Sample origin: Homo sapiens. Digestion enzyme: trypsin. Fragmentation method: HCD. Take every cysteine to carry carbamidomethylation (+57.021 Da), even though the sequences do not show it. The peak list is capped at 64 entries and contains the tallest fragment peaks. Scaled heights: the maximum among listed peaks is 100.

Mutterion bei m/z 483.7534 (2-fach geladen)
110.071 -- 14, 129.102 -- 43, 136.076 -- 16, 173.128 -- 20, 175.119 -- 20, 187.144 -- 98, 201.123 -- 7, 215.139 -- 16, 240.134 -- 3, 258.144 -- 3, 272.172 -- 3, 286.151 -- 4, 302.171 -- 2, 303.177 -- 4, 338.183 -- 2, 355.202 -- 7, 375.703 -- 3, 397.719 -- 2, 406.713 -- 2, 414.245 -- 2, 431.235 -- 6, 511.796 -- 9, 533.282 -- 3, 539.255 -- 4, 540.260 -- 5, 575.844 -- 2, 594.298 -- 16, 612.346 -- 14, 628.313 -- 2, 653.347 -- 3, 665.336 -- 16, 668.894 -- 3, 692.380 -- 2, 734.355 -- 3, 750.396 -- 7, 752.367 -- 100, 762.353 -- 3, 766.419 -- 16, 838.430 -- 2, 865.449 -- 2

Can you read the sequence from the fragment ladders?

Neutral precursor mass: 965.492 Da, from m/z 483.7534 at charge 2+.

In the y series, reading runs from the C-terminus and begins at water plus a proton (19.018):
y1 175.119: +156.101 = R
y2 303.177: +128.058 = Q
y3 431.235: +128.058 = Q
y4 594.298: +163.063 = Y
y5 665.336: +71.038 = A
y6 752.367: +87.031 = S
y7 865.449: +113.082 = L/I
Spacing between the final y ion and MH+: 101.05 = T

With a proton (1.007) as the starting point, the b ladder from the N-terminus reads:
b2 215.139: +214.132 = a gap, perhaps L/I + T
b3 302.171: +87.032 = S

The matched sequence, TLSAYQQR, has a theoretical mass of 965.493 Da. These steps cannot tell L from I.

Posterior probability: 99%
Fragment assignments: 175.119 (y1) | 303.177 (y2) | 431.235 (y3) | 594.298 (y4) | 665.336 (y5) | 752.367 (y6) | 865.449 (y7) | 215.139 (b2) | 302.171 (b3) | 286.151 (y2-NH3) | 734.355 (y6-H2O) | 187.144 (a2) | 173.128 (int LS-CO) | 201.123 (int LS) | 136.076 (imm(Y))